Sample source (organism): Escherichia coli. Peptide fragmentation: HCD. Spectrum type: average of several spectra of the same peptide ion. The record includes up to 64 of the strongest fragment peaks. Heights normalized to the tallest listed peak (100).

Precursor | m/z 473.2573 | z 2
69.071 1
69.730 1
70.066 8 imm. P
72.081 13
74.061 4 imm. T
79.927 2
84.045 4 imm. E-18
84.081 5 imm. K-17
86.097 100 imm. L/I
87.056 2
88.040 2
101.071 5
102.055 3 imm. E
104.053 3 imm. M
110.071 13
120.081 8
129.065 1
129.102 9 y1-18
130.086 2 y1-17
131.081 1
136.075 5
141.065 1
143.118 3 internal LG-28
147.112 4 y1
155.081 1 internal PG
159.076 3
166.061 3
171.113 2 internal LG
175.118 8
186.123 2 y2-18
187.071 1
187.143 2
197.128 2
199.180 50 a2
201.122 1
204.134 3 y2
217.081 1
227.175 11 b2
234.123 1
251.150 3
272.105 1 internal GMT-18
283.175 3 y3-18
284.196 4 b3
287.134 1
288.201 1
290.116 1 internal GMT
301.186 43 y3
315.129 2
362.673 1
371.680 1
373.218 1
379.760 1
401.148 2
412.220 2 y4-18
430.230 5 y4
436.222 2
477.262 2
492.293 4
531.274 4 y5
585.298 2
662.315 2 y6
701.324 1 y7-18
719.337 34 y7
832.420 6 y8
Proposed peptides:
1) LLGMTEPGK [0.99]
Modified residues: none | Calculated monoisotopic mass: 944.5001 Da | Matched intensity: 76% | Bonds covered: 8 of 8 | Residues the ladder does not order: none